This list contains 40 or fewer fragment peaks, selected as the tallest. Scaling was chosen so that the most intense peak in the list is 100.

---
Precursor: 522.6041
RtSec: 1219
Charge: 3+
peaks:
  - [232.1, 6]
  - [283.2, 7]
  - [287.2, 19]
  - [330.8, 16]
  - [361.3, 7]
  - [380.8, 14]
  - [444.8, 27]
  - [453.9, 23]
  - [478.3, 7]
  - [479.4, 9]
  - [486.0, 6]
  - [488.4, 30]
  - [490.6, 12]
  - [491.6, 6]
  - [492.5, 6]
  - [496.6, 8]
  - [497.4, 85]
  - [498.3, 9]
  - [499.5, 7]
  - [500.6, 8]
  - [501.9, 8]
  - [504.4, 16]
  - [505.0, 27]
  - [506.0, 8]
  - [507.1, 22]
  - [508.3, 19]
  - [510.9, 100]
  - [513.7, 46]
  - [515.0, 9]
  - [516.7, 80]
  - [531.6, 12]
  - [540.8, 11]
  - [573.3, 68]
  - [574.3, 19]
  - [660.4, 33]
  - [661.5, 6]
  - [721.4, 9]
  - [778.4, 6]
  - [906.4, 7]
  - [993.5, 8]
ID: (tmtpro)-QGSGSGQSPSR(cit)GR 0.85 or (tmtpro)-QGSGSGQSPSRGR(cit) 0.05
Same sequence; the site is what is uncertain.
Molecular formula: C55[13C]7H105N21[15N]2O24
Monoisotopic mass: 1564.7878 Da
Explained intensity: 56%
Backbone bonds with an ion: 5 of 12
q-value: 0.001
Observed mass: 1564.790 Da
Order taken from the database: Q1-S5, P9-R11, G12-R13
Fragment assignments under the best match: 232.1 [y2], 287.2 [y5++], 330.8 [y6++ or y10+++], 361.3 [b5++], 380.8 [b6-H2O++], 444.8 [b7-H2O++], 453.9 [b7++], 488.4 [b8-H2O++], 497.4 [b8++], 516.7 [prec-H2O+++], 573.3 [y5], 574.3 [y5 13C], 660.4 [y6], 661.5 [y6 13C], 721.4 [b5], 778.4 [b6], 906.4 [b7], 993.5 [b8]

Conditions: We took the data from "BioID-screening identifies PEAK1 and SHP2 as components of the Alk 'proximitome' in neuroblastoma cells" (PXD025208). The sample derives from Homo sapiens. Proteolysis: trypsin. MS instrument: Orbitrap Fusion Lumos | fragmentation: CID. Fragment tolerance: 0.5 m/z.